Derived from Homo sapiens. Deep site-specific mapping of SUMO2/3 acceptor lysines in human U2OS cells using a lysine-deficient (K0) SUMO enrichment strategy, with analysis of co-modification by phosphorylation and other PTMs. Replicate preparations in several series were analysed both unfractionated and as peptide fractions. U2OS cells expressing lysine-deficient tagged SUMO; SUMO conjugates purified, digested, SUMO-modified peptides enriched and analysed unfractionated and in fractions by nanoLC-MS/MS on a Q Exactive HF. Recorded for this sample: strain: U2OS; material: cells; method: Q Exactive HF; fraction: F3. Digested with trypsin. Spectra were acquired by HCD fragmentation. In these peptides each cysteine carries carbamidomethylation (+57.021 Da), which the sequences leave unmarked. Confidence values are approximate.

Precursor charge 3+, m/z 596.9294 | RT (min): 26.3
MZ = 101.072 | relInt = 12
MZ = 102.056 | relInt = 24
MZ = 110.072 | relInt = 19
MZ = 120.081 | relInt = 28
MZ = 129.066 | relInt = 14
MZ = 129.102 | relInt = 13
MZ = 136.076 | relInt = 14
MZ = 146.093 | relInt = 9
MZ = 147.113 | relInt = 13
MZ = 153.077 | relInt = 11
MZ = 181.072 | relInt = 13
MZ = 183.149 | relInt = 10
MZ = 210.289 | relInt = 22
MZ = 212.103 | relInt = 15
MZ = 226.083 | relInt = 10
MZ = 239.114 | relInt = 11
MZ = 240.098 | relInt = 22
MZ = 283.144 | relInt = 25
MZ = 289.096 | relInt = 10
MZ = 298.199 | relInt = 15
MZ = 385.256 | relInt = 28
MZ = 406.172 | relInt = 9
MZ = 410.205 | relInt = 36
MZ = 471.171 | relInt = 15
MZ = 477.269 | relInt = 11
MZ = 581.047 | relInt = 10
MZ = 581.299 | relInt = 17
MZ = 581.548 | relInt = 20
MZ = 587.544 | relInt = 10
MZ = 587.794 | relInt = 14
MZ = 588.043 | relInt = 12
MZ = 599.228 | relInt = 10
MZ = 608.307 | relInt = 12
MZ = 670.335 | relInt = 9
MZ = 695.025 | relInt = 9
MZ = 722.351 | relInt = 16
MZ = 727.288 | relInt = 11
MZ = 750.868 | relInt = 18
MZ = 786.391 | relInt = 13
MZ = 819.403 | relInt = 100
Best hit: FYCQQNEPNMTTQK
Assignment confidence: firm, 99%
Close rivals: none close
Mods: only the fixed ones; Intensity explained: 53%; Backbone bonds with an ion: 8 of 13; Source protein: Zinc finger MYM-type protein 2 (ZMYM2, Q9UBW7); Location: 799-812; Organism: Homo sapiens; Measured neutral mass: 1787.766 Da; Order not shown by the fragments: F1-C3, N6-E7, T11-Q13
Matched peaks: 819.403 y7, 410.205 y7++, 120.081 imm(F), 283.144 a2, 102.056 imm(E), 722.351 y6, 471.171 b3, 212.103 internal-PN, 136.076 imm(Y), 147.113 y1, 129.102 y1-H2O, 608.307 y5, 101.072 imm(Q), 477.269 y4, 727.288 b5, 289.096 internal-CQ, 599.228 b4